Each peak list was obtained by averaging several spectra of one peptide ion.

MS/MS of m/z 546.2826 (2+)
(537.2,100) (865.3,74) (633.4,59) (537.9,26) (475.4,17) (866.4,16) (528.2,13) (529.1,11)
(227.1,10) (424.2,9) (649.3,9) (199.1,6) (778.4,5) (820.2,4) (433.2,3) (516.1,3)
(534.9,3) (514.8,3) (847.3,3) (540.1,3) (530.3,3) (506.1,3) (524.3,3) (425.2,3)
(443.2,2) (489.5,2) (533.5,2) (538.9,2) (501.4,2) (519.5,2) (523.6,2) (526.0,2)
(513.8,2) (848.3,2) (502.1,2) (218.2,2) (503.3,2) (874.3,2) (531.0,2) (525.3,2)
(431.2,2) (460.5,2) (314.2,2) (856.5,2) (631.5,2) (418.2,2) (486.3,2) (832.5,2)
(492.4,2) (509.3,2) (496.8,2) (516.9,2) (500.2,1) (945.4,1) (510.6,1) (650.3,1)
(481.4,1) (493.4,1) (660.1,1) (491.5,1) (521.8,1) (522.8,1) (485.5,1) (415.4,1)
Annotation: 649.3 is y6 | 778.4 is y7 +E | 865.3 is y8 +S | 433.2 is y8²⁺ | 227.1 is b2 +LL | 847.3 is y8-H2O | 424.2 is y8-H2O²⁺ | 199.1 is a2 | 537.2 is prec-H2O²⁺ | 650.3 is y6 13C | 866.4 is y8 13C
Possible identities: {"LLSETSNEAK": "99%"}
Modified residues: none; Matched intensity: 51%; Order taken from the database: T5-K10

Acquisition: Biological source: Rattus norvegicus. These are CID spectra. Fragment m/z values are accurate only to about 0.5.